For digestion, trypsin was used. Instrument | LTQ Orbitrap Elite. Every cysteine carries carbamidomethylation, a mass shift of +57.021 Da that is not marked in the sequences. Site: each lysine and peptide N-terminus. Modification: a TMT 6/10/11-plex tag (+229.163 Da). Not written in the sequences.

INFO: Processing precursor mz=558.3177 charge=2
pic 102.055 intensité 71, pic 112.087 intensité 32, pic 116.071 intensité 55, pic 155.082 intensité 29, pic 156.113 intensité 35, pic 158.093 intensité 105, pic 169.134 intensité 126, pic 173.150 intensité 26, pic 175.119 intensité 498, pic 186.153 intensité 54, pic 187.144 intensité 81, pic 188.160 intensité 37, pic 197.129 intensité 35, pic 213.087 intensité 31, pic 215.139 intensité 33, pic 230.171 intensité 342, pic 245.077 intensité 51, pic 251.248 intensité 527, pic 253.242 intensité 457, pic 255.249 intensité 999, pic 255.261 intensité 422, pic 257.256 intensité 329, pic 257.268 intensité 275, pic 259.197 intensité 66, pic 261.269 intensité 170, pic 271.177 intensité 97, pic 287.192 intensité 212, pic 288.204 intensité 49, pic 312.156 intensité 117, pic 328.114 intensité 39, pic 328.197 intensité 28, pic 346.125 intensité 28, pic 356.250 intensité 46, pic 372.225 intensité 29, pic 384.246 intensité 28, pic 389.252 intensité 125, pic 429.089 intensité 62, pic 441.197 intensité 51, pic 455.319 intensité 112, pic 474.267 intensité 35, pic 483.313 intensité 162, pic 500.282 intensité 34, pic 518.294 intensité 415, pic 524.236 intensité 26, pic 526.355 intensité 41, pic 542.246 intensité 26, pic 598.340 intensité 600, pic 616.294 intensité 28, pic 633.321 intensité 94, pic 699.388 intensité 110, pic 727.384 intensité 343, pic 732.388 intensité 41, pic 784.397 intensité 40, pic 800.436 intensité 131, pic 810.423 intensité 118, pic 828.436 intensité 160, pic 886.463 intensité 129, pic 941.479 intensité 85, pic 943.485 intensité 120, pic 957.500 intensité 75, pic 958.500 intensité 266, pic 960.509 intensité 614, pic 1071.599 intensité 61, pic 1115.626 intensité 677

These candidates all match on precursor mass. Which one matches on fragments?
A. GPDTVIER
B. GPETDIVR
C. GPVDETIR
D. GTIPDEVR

C, sequence GPVDETIR.

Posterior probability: 0.99
Annotation: 175.119 y1, 288.204 y2, 389.252 y3, 518.294 y4, 633.321 y5, 732.388 y6, 287.192 b1, 384.246 b2, 483.313 b3, 598.340 b4, 727.384 b5, 828.436 b6, 158.093 y1-NH3, 271.177 y2-NH3, 372.225 y3-NH3, 500.282 y4-H2O, 616.294 y5-NH3, 810.423 b6-H2O, 259.197 a1, 356.250 a2, 455.319 a3, 699.388 a5, 800.436 a6, 1115.626 p, 312.156 int PVD, 328.114 int DET-H2O, 346.125 int DET, 441.197 int PVDE, 542.246 int PVDET, 102.055 E immonium, 112.087 R-NH3 immonium, 230.171 tag ion